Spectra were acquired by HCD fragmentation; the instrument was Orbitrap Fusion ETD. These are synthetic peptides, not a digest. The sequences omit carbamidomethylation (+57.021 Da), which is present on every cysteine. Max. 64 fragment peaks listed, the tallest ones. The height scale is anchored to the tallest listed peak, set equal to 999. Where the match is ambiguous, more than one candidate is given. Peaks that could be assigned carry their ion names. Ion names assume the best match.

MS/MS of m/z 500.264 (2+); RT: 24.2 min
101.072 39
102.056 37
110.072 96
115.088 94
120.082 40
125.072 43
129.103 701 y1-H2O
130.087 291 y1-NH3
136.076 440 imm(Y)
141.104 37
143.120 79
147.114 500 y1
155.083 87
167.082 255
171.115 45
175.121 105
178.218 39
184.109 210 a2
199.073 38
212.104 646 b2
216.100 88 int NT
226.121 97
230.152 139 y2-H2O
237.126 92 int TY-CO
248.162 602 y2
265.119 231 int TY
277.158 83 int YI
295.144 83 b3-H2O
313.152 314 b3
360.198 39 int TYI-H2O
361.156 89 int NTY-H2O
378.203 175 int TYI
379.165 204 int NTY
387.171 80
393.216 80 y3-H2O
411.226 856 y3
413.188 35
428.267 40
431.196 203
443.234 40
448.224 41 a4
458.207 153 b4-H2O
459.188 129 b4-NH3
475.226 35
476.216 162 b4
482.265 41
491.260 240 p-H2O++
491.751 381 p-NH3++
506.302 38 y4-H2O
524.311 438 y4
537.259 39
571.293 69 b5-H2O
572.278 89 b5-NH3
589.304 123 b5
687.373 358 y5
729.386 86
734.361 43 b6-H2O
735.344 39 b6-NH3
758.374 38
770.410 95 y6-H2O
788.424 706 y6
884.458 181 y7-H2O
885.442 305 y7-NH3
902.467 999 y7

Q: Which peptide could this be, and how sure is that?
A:
#1 PNTYIYTK (prob. 0.99)

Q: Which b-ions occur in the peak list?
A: b2, b3, b4 and b5.

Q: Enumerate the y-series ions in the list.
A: y1, y2, y3, y4, y5, y6 and y7.

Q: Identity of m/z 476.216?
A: The ion observed at m/z 476.216 is b4. It represents the first 4 residues (PNTY), charge 1+.